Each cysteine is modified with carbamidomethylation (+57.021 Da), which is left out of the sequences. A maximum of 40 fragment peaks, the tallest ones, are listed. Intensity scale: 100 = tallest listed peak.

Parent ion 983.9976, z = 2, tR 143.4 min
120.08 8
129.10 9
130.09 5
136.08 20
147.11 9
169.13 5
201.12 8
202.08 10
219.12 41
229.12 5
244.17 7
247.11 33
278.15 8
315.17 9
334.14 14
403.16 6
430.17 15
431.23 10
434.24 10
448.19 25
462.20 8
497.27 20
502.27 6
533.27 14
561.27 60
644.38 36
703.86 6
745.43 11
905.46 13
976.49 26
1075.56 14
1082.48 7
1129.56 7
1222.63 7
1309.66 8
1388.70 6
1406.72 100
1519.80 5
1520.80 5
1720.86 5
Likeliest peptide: M[Oxidation]VSNLPSFVACTPLGVMK
P(correct): 0.99
Theoretical neutral mass: 1965.9726 Da
Precursor mass error: +4.1 ppm
Matched intensity: 88%
Marked peaks: immonium F 120.08, y1-H2O 129.10, y1-NH3 130.09, y1 147.11, internal SN 202.08, a2 219.12, b2 247.11, y2 278.15, internal SNL 315.17, b3 334.14, b4-H2O 430.17, internal PSFV 431.23, y4 434.24, b4 448.19, b5-CH4SO 497.27, internal PSFVA 502.27, a5 533.27, b5 561.27, y6 644.38, y13++ 703.86, y7 745.43, y8 905.46, y9 976.49, y10 1075.56, y11 1222.63, y12 1309.66, y13-H2O 1388.70, y13 1406.72, y14 1519.80, y14 isotope 1520.80, y16 1720.86

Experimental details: Sample conditions: organism: microbial mat metagenome (Epsilon- and Gammaproteobacteria); material: filamentous microbial biofilm; setting: shallow-water marine gas vent, about 3 m depth; extract: total protein, Laemmli buffer and urea, in-gel trypsin digest; method: label-free nanoLC-MS/MS, C18, Q Exactive HF, data-dependent acquisition. The peptides come from proteins digested with trypsin.